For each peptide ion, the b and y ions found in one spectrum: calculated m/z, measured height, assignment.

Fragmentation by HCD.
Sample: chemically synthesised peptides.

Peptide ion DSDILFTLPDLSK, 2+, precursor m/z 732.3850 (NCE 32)
m/z 147.1128 (3) [y1]
m/z 203.0663 (9) [b2]
m/z 234.1448 (9) [y2]
m/z 318.0932 (98) [b3]
m/z 347.2289 (13) [y3]
m/z 431.1772 (40) [b4]
m/z 462.2558 (3) [y4]
m/z 544.2613 (10) [b5]
m/z 559.3086 (100) [y5]
m/z 672.3926 (24) [y6]
m/z 691.3297 (2) [b6]
m/z 773.4404 (40) [y7]
m/z 792.3774 (1) [b7]
m/z 920.5088 (67) [y8]
m/z 1033.5928 (47) [y9]
m/z 1146.6769 (3) [y10]
m/z 1261.7039 (2) [y11]

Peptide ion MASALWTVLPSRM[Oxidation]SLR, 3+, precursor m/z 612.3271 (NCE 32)
m/z 175.1190 (23) [y1]
m/z 203.0849 (26) [b2]
m/z 288.2030 (22) [y2]
m/z 290.1169 (13) [b3]
m/z 361.1540 (9) [b4]
m/z 383.2054 (3) [y6²⁺]
m/z 431.7318 (6) [y7²⁺]
m/z 474.2381 (3) [b5]
m/z 488.2738 (8) [y8²⁺]
m/z 522.2704 (17) [y4]
m/z 537.8080 (8) [y9²⁺]
m/z 588.3319 (53) [y10²⁺]
m/z 681.3715 (100) [y11²⁺]
m/z 737.9136 (42) [y12²⁺]
m/z 773.4321 (21) [y13²⁺]
m/z 816.9481 (88) [y14²⁺]
m/z 852.4667 (47) [y15²⁺]
m/z 862.4564 (6) [y7]
m/z 975.5404 (3) [y8]

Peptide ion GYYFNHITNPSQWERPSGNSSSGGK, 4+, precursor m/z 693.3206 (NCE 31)
m/z 147.1128 (23) [y1]
m/z 204.1343 (15) [y2]
m/z 221.0921 (23) [b2]
m/z 261.1557 (18) [y3]
m/z 348.1878 (17) [y4]
m/z 384.1554 (8) [b3]
m/z 435.2198 (10) [y5]
m/z 517.2547 (10) [y11²⁺]
m/z 522.2518 (10) [y6]
m/z 554.2606 (43) [y16³⁺]
m/z 581.7760 (23) [y12²⁺]
m/z 592.2750 (3) [y17³⁺]
m/z 604.2802 (3) [b10²⁺]
m/z 636.2947 (3) [y7]
m/z 674.8157 (90) [y13²⁺]
m/z 709.3385 (17) [y20³⁺]
m/z 712.3292 (5) [b18³⁺]
m/z 738.8449 (73) [y14²⁺]
m/z 747.3528 (13) [y21³⁺]
m/z 779.3542 (5) [b20³⁺]
m/z 780.3483 (3) [y9]
m/z 782.3610 (58) [y15²⁺]
m/z 796.3756 (22) [y22³⁺]
m/z 830.8873 (100) [y16²⁺]
m/z 850.7300 (53) [y23³⁺]
m/z 877.4010 (18) [y10]
m/z 887.9088 (18) [y17²⁺]
m/z 895.4097 (12) [b7]
m/z 938.4326 (55) [y18²⁺]
m/z 947.4370 (3) [b15²⁺]
m/z 994.9747 (17) [y19²⁺]
m/z 995.9634 (10) [b16²⁺]
m/z 996.4574 (12) [b8]
m/z 1033.5021 (5) [y11]
m/z 1063.5042 (8) [y20²⁺]
m/z 1110.5004 (20) [b9]
m/z 1348.6240 (3) [y13]
m/z 1476.6826 (3) [y14]
m/z 1660.7673 (3) [y16]

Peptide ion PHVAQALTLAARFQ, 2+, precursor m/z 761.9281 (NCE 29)
m/z 147.0764 (3) [y1]
m/z 235.1190 (100) [b2]
m/z 334.1874 (24) [b3]
m/z 405.2245 (11) [b4]
m/z 450.2459 (3) [y3]
m/z 521.2831 (5) [y4]
m/z 533.2831 (9) [b5]
m/z 592.3202 (8) [y5]
m/z 604.3202 (10) [b6]
m/z 615.3593 (4) [b12²⁺]
m/z 688.8935 (3) [b13²⁺]
m/z 705.4042 (9) [y6]
m/z 713.4017 (26) [y13²⁺]
m/z 717.4042 (6) [b7]
m/z 806.4519 (16) [y7]
m/z 818.4519 (3) [b8]
m/z 919.5359 (17) [y8]
m/z 931.5359 (3) [b9]
m/z 990.5731 (20) [y9]
m/z 1002.5731 (2) [b10]
m/z 1118.6317 (20) [y10]
m/z 1189.6688 (54) [y11]
m/z 1288.7372 (43) [y12]
m/z 1425.7961 (1) [y13]

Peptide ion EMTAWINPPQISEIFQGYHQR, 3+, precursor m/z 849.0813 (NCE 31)
m/z 175.1190 (5) [y1]
m/z 261.0904 (8) [b2]
m/z 303.1775 (3) [y2]
m/z 362.1380 (5) [b3]
m/z 433.1751 (6) [b4]
m/z 440.2365 (6) [y3]
m/z 603.2997 (2) [y4]
m/z 619.2545 (5) [b5]
m/z 660.3212 (9) [y5]
m/z 732.3385 (3) [b6]
m/z 753.3784 (1) [y12²⁺]
m/z 788.3798 (6) [y6]
m/z 801.9048 (13) [y13²⁺]
m/z 850.4312 (100) [y14²⁺]
m/z 907.4526 (6) [y15²⁺]
m/z 935.4482 (13) [y7]
m/z 1048.5323 (6) [y8]
m/z 1057.0343 (1) [y17²⁺]
m/z 1177.5748 (3) [y9]
m/z 1264.6069 (13) [y10]
m/z 1377.6909 (5) [y11]
m/z 1505.7495 (2) [y12]
m/z 1602.8024 (8) [y13]
m/z 1699.8551 (3) [y14]

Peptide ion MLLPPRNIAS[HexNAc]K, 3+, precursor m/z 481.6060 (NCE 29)
m/z 147.1128 (9) [y1]
m/z 245.1318 (100) [b2]
m/z 358.2159 (15) [b3]
m/z 494.7747 (1) [y7²⁺]
m/z 543.3011 (22) [y8²⁺]
m/z 599.8431 (8) [y9²⁺]
m/z 656.3852 (5) [y10²⁺]
m/z 1006.5866 (6) [b9]

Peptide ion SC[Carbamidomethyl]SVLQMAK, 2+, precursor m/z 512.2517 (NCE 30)
m/z 147.1128 (10) [y1]
m/z 218.1499 (7) [y2]
m/z 248.0699 (35) [b2]
m/z 335.1020 (7) [b3]
m/z 349.1904 (14) [y3]
m/z 468.7357 (8) [y8²⁺]
m/z 477.2490 (13) [y4]
m/z 590.3331 (34) [y5]
m/z 689.4014 (20) [y6]
m/z 776.4335 (100) [y7]
m/z 936.4641 (2) [y8]

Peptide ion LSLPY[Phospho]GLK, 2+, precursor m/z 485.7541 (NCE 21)
m/z 147.1128 (2) [y1]
m/z 201.1234 (32) [b2]
m/z 314.2074 (5) [b3]
m/z 329.1540 (7) [y5²⁺]
m/z 385.6960 (57) [y6²⁺]
m/z 429.2121 (2) [y7²⁺]
m/z 560.2480 (2) [y4]
m/z 657.3008 (100) [y5]
m/z 770.3848 (31) [y6]
m/z 857.4169 (19) [y7]

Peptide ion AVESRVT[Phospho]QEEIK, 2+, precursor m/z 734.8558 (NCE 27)
m/z 147.1128 (72) [y1]
m/z 171.1128 (16) [b2]
m/z 260.1969 (88) [y2]
m/z 389.2395 (21) [y3]
m/z 518.2820 (27) [y4]
m/z 585.2817 (27) [y9²⁺]
m/z 605.2610 (23) [b10²⁺]
m/z 642.3569 (20) [b6]
m/z 646.3406 (39) [y5]
m/z 649.8030 (15) [y10²⁺]
m/z 951.4296 (14) [b8]
m/z 1080.4722 (31) [b9]
m/z 1209.5148 (100) [b10]
m/z 1322.5988 (53) [b11]

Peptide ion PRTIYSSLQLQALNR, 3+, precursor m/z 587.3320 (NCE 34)
m/z 175.1190 (16) [y1]
m/z 254.1611 (4) [b2]
m/z 289.1619 (18) [y2]
m/z 316.1818 (1) [b5²⁺]
m/z 355.2088 (2) [b3]
m/z 359.6978 (1) [b6²⁺]
m/z 402.2459 (32) [y3]
m/z 459.7558 (2) [b8²⁺]
m/z 468.2929 (18) [b4]
m/z 473.2831 (71) [y4]
m/z 523.7851 (7) [b9²⁺]
m/z 580.3271 (4) [b10²⁺]
m/z 601.3416 (100) [y5]
m/z 631.3562 (19) [b5]
m/z 714.4257 (98) [y6]
m/z 718.3882 (15) [b6]
m/z 805.4203 (64) [b7]
m/z 842.4843 (44) [y7]
m/z 918.5043 (41) [b8]
m/z 955.5684 (4) [y8]
m/z 1042.6003 (1) [y9]
m/z 1046.5629 (41) [b9]
m/z 1159.6470 (4) [b10]

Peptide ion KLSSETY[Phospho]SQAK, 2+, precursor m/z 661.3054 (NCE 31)
m/z 147.1128 (13) [y1]
m/z 218.1499 (12) [y2]
m/z 242.1863 (20) [b2]
m/z 329.2183 (7) [b3]
m/z 346.2085 (3) [y3]
m/z 416.2504 (2) [b4]
m/z 433.2405 (8) [y4]
m/z 445.1888 (2) [b7²⁺]
m/z 488.7048 (1) [b8²⁺]
m/z 545.2930 (4) [b5]
m/z 588.2526 (2) [b10²⁺]
m/z 597.2579 (2) [y10²⁺]
m/z 646.3406 (3) [b6]
m/z 676.2702 (9) [y5]
m/z 777.3179 (18) [y6]
m/z 889.3703 (6) [b7]
m/z 906.3605 (6) [y7]
m/z 976.4023 (5) [b8]
m/z 993.3925 (27) [y8]
m/z 1080.4246 (100) [y9]
m/z 1104.4609 (9) [b9]
m/z 1175.4980 (16) [b10]
m/z 1193.5085 (38) [y10]

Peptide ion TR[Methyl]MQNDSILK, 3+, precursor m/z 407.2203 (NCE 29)
m/z 147.1128 (74) [y1]
m/z 187.1441 (2) [y3²⁺]
m/z 202.1097 (1) [b3²⁺]
m/z 230.6601 (1) [y4²⁺]
m/z 260.1969 (100) [y2]
m/z 266.1390 (3) [b4²⁺]
m/z 272.1717 (58) [b2]
m/z 323.1605 (2) [b5²⁺]
m/z 373.2809 (31) [y3]
m/z 380.6740 (8) [b6²⁺]
m/z 403.2122 (54) [b3]
m/z 460.3130 (61) [y4]
m/z 531.2708 (64) [b4]
m/z 559.8030 (2) [y9²⁺]
m/z 575.3399 (40) [y5]
m/z 645.3137 (16) [b5]
m/z 689.3828 (35) [y6]
m/z 760.3406 (10) [b6]
m/z 817.4414 (2) [y7]
m/z 847.3727 (8) [b7]
m/z 960.4567 (5) [b8]

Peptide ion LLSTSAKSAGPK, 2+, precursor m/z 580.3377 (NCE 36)
m/z 147.1128 (3) [y1]
m/z 227.1754 (28) [b2]
m/z 244.1656 (7) [y2]
m/z 301.1870 (9) [y3]
m/z 314.2074 (5) [b3]
m/z 372.2242 (10) [y4]
m/z 373.2138 (10) [y8²⁺]
m/z 423.7376 (14) [y9²⁺]
m/z 459.2562 (27) [y5]
m/z 467.2536 (28) [y10²⁺]
m/z 523.7957 (14) [y11²⁺]
m/z 587.3511 (15) [y6]
m/z 658.3882 (18) [y7]
m/z 745.4203 (38) [y8]
m/z 846.4680 (26) [y9]
m/z 916.5098 (4) [b10]
m/z 933.5000 (100) [y10]
m/z 1046.5841 (9) [y11]

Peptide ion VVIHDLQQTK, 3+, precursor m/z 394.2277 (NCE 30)
m/z 147.1128 (7) [y1]
m/z 199.1441 (5) [b2]
m/z 248.1605 (8) [y2]
m/z 376.2191 (4) [y3]
m/z 435.2274 (100) [y7²⁺]
m/z 491.7694 (19) [y8²⁺]
m/z 504.2776 (5) [y4]
m/z 541.3036 (9) [y9²⁺]
m/z 564.3140 (2) [b5]
m/z 617.3617 (13) [y5]
m/z 732.3887 (39) [y6]
m/z 869.4476 (19) [y7]